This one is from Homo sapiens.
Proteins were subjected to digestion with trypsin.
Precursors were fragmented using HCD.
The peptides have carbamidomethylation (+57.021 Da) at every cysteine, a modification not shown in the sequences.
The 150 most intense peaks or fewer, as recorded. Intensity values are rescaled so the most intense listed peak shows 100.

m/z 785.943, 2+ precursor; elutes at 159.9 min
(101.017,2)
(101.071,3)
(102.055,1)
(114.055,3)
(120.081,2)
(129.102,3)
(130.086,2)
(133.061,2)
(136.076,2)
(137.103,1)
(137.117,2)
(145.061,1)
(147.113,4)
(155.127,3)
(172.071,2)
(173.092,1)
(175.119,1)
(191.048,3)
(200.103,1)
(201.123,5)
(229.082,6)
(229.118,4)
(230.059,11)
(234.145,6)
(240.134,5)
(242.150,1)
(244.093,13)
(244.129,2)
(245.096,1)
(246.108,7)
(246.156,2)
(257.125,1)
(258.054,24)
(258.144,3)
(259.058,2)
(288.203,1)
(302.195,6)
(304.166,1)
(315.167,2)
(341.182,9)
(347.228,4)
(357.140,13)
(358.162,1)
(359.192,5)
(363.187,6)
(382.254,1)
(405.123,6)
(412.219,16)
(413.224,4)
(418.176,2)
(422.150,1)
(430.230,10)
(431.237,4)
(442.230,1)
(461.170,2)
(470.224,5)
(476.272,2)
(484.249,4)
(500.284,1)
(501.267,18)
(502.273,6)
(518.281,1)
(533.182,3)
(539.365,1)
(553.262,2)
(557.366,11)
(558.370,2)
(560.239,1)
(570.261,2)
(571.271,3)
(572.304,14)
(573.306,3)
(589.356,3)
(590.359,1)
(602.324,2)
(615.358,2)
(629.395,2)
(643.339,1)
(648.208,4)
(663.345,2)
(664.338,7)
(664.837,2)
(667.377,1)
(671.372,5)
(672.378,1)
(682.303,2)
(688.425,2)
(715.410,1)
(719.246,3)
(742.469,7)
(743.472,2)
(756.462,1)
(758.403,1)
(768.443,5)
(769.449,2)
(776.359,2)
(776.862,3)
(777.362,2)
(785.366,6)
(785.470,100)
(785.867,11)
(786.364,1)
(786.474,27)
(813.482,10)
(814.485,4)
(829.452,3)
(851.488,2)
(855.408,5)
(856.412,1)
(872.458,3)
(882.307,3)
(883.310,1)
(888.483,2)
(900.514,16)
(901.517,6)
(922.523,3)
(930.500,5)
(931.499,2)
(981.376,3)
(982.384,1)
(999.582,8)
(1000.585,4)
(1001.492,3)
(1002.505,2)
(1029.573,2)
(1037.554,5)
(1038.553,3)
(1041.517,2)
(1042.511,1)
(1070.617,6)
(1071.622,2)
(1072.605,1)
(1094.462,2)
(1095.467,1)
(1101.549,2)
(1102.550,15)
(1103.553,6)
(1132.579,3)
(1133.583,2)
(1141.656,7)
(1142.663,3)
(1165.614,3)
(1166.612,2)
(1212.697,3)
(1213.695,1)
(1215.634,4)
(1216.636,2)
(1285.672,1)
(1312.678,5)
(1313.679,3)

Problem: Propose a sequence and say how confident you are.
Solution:
- [Carbamyl]-TLTAAAVSGAQPILSK [firm, 99%]

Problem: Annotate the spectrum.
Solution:
| m/z | ion |
|---|---|
| 147.113 | y1 |
| 234.145 | y2 |
| 347.228 | y3 |
| 557.366 | y5 |
| 756.462 | y7 |
| 813.482 | y8 |
| 900.514 | y9 |
| 999.582 | y10 |
| 1070.617 | y11 |
| 1141.656 | y12 |
| 1212.697 | y13 |
| 145.061 | b1 |
| 258.144 | b2 |
| 359.192 | b3 |
| 430.230 | b4 |
| 501.267 | b5 |
| 572.304 | b6 |
| 671.372 | b7 |
| 758.403 | b8 |
| 129.102 | y1-H2O |
| 130.086 | y1-NH3 |
| 240.134 | b2-H2O |
| 341.182 | b3-H2O |
| 412.219 | b4-H2O |
| 242.150 | internal-AAV |
| 244.129 | internal-TAA |
| 257.125 | internal-GAQ |
| 315.167 | internal-TAAA |
| 101.071 | immonium Q |
| 413.224 | b4-H2O+i |
| 431.237 | b4+i |
| 502.273 | b5+i |
| 558.370 | y5+i |
| 573.306 | b6+i |
| 672.378 | b7+i |
| 814.485 | y8+i |
| 901.517 | y9+i |
| 1000.585 | y10+i |
| 1071.622 | y11+i |
| 1142.663 | y12+i |
| 1213.695 | y13+i |

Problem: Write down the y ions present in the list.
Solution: y1, y2, y3, y5, y7, y8, y9, y10, y11, y12 and y13.

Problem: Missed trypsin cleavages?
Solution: No, none.